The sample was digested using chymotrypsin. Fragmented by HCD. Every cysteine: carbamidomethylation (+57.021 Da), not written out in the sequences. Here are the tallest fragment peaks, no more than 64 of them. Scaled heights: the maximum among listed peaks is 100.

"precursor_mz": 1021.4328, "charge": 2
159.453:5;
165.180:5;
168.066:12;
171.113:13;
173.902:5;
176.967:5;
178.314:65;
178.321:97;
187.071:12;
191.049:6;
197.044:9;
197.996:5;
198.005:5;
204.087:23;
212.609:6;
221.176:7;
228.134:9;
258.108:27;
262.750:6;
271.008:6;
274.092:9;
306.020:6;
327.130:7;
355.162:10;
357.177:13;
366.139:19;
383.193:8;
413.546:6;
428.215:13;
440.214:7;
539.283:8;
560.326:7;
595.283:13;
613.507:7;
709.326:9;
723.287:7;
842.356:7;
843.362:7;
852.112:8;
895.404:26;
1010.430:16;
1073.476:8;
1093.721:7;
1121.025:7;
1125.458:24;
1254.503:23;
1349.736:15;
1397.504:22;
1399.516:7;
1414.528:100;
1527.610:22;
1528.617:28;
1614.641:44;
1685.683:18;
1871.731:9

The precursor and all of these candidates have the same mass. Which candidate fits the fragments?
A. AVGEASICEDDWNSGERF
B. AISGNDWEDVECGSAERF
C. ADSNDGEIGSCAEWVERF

A, which is AVGEASICEDDWNSGERF. Matching the b and y ions to the spectrum gives 15 for A, 0 for B and 1 for C.

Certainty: almost certain, 99%
Fragment annotation:
595.283 → y(5)
709.326 → y(6)
895.404 → y(7)
1010.430 → y(8)
1125.458 → y(9)
1254.503 → y(10)
1414.528 → y(11)
1527.610 → y(12)
1614.641 → y(13)
1685.683 → y(14)
1871.731 → y(16)
171.113 → b(2)
228.134 → b(3)
357.177 → b(4)
428.215 → b(5)
1397.504 → y(11)-NH3
187.071 → int GE
258.108 → int GEA
1528.617 → y(12) isotope